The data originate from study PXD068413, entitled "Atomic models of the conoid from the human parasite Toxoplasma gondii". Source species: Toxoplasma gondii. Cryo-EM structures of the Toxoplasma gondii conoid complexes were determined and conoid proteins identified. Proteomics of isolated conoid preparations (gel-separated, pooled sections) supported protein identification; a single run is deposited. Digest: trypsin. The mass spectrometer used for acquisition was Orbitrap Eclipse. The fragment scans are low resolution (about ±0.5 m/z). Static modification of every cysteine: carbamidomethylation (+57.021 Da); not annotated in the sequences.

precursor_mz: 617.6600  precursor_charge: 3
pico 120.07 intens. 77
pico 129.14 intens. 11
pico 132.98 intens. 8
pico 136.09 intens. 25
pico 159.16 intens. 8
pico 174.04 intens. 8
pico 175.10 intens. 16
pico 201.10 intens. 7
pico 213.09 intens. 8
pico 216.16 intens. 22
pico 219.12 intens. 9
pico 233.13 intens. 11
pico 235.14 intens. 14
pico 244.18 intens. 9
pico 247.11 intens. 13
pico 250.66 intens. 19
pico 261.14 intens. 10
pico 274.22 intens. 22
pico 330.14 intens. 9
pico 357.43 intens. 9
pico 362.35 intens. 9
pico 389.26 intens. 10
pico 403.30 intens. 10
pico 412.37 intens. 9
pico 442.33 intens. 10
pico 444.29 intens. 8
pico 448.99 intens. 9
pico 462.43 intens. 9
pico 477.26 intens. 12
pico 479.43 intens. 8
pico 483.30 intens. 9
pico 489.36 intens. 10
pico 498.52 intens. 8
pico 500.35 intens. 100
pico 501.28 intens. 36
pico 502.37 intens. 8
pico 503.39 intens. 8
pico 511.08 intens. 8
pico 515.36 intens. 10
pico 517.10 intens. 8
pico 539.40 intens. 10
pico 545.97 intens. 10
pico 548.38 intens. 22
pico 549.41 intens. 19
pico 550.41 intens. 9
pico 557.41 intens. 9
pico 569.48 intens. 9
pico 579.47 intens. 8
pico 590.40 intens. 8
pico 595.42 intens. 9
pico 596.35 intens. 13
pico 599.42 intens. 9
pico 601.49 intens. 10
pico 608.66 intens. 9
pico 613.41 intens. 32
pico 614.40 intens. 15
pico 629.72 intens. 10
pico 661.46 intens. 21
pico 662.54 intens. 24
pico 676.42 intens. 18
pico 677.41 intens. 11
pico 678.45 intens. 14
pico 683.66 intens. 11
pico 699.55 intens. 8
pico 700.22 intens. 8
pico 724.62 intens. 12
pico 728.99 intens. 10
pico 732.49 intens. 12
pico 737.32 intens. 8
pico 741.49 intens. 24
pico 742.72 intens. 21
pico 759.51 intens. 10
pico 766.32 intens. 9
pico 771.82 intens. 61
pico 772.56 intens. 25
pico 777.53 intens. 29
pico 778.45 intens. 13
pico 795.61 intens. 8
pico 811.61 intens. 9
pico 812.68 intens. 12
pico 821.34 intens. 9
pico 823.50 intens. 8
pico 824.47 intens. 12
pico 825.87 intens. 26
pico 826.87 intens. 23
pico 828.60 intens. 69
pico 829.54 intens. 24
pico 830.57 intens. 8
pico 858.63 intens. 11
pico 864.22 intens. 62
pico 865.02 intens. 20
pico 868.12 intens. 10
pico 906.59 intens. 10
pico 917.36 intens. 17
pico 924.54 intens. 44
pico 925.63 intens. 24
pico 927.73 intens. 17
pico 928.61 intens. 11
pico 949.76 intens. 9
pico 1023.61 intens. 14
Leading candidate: KSIDAFN(deam)FVSQLPEVR, very strong, 99%
Precursor mass error: +0.4 ppm; Share of listed intensity explained: 40%; Backbone bonds with an ion: 12 of 15; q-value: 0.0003; From protein: acid phosphatase (GAP50, A0A125YT84); Residues: 371-386; Species: Toxoplasma gondii; Order taken from the database: K1-S2, I3-D4, F6-N7
Explained peaks: y(1) = 175.10, y(2) = 274.22, y(3) = 403.30, y(4) = 500.35, y(5) = 613.41, y(6) = 741.49, y(7) = 828.60, b(2) = 216.16, b(4) = 444.29, b(5) = 515.36, b(7) = 777.53, b(7)^2 = 389.26, b(8) = 924.54, b(9) = 1023.61, b(12)^2 = 676.42, y(4)-17 = 483.30, y(5)-17 = 596.35, b(9)-18^2 = 503.39, y(10)^2 or y(5)-18 = 595.42, imm. F = 120.07, y(4) iso1 = 501.28, y(5) iso1 = 614.40, b(7) iso1 = 778.45, y(7) iso1 = 829.54, b(8) iso1 = 925.63